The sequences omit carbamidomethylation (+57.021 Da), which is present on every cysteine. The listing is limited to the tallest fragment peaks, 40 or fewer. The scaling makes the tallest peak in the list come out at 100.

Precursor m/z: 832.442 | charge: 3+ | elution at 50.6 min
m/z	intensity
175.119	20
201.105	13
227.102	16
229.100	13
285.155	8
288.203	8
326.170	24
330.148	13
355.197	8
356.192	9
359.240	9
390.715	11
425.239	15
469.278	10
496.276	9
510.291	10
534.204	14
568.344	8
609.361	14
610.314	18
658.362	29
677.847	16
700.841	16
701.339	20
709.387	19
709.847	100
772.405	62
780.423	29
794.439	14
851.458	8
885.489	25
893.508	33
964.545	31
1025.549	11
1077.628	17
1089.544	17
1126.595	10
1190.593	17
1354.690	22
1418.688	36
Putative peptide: IAPEVVGQVAIPMTGM[Oxidation]INGNQAIR (very strong, 99%)
PTMs: oxidation on M16
Bonds covered: 14 of 23
Order taken from the database: I1-V5, G7-Q8, P12-M13, G15-M16, G19-Q21
Assignments: 175.12 y1, 288.20 y2, 359.24 y3, 658.36 y6, 772.41 y7, 885.49 y8, 1089.54 y10, 1190.59 y11, 1418.69 y13, 709.85 y13^2, 510.29 b5, 609.36 b6, 794.44 b8, 893.51 b9, 964.55 b10, 1077.63 b11, 1025.55 y10-64, 1126.60 y11-64, 1354.69 y13-64, 677.85 y13-64^2, 700.84 y13-18^2, 701.34 y13-17^2, 201.11 int PM-28, 227.10 int PE, 229.10 int PM, 285.16 int VGQ, 326.17 int PEV, 330.15 int PMT, 356.19 int GQVA, 425.24 int PEVV, 534.20 int PMTGM[Oxidation]

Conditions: Biological source: Homo sapiens. Acquired with HCD fragmentation.